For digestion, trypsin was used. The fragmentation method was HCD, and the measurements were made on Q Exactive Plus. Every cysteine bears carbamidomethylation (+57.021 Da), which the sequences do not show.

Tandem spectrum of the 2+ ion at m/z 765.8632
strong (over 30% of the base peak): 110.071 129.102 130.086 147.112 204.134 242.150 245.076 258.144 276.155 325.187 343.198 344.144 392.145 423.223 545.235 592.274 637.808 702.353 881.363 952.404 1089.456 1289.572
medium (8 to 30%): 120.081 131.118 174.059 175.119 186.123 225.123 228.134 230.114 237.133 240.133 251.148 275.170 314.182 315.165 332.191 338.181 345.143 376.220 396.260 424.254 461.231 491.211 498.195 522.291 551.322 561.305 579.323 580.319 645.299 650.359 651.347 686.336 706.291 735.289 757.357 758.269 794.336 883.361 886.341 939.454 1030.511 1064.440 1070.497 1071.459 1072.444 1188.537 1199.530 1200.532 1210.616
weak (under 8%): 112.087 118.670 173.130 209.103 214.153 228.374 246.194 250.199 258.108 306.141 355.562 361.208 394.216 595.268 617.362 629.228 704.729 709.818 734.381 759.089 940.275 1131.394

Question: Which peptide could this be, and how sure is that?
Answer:
- LQTVHASSDMEQGK 99%

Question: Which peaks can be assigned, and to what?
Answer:
ion	m/z
imm. H	110.07
y1-H2O+	129.10
y1-NH3+	130.09
y1+	147.11
y2-H2O+	186.12
y2+	204.13
internal-HA	209.10
a2+	214.15
b2-NH3+	225.12
internal-QT	230.11
internal-VH	237.13
b2+	242.15
internal-EQ	258.11
y3-H2O+	314.18
y3-NH3+	315.17
b3-H2O+	325.19
y3+	332.19
internal-TVH	338.18
b3+	343.20
b4-H2O+	424.25
y4+	461.23
y10++	545.24
b5-H2O+	561.31
b5+	579.32
y5+	592.27
y12++	645.30
b6+	650.36
parent-NH3++	757.36
y7+	794.34
y8+	881.36
b9+	939.45
y9+	952.40
b10+	1070.50
y10-H2O+	1071.46
y10-NH3+	1072.44
y10+	1089.46
y11+	1188.54
b11+	1199.53
y12+	1289.57

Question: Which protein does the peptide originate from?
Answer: EH domain-binding protein 1 (Ehbp1, Q69ZW3), residues 728 to 741.

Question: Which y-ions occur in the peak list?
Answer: y1, y2, y3, y4, y5, y7, y8, y9, y10, y11 and y12.

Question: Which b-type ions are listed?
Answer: b2, b3, b5, b6, b9, b10 and b11.